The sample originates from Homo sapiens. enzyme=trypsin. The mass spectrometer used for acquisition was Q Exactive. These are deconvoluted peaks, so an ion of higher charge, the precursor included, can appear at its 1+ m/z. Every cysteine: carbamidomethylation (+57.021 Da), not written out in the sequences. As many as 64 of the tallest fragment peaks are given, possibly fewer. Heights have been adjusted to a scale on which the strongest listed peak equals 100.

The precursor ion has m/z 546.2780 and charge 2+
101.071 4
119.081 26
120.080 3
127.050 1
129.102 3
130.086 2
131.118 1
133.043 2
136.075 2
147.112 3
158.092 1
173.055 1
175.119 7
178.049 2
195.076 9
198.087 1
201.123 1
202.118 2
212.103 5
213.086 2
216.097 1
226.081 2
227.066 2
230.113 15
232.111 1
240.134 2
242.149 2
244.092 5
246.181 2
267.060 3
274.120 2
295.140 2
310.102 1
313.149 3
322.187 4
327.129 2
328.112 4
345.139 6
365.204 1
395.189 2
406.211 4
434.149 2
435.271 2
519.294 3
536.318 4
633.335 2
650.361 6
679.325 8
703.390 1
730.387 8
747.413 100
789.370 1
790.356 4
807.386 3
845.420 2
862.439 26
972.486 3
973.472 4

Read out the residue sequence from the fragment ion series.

At charge 2+, a precursor m/z of 546.2780 gives a neutral mass of 1090.541 Da.

y ions: C-terminus first, starting mass water plus a proton (19.018):
y1 175.119: +156.101 = R
y2 322.187: +147.068 = F
y3 435.271: +113.084 = L/I
y4 536.318: +101.047 = T
y5 650.361: +114.043 = N
y6 747.413: +97.052 = P
y7 862.439: +115.026 = D
From the last y ion up to MH+: 229.11 = a gap consistent with Q + T

With a proton (1.007) as the starting point, the b ladder from the N-terminus reads:
b2 230.113: +229.106 = a gap consistent with Q + T
b3 345.139: +115.026 = D

What the steps support is (229.106 Da)DPNTLFR; they leave the rest open. Read L as L or I.

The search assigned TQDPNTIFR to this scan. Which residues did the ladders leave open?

TQ weighs 229.106, for the gap of 229.106.
Whole peptide: calculated 1090.541 Da, measured 1090.541.

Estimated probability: 99%
Peak identities: y6 = 747.413; y7 = 862.439; b2 = 230.113; y6-NH3 = 730.387; y1 = 175.119; y5 = 650.361; b3 = 345.139; b2-H2O = 212.103; internal QD = 244.092; Q immonium = 101.071; y2 = 322.187; y4 = 536.318; y8-NH3 = 973.472; b3-NH3 = 328.112; internal PNT = 313.149; y4-NH3 = 519.294; y8-H2O = 972.486; F immonium = 120.080; a2 = 202.118; b2-NH3 = 213.086; y3 = 435.271; b3-H2O = 327.129; y7-NH3 = 845.420; y5-NH3 = 633.335; internal PNT-H2O = 295.140; internal NT-H2O = 198.087; internal NT = 216.097; y6-H2O++ = 365.204; y1-NH3 = 158.092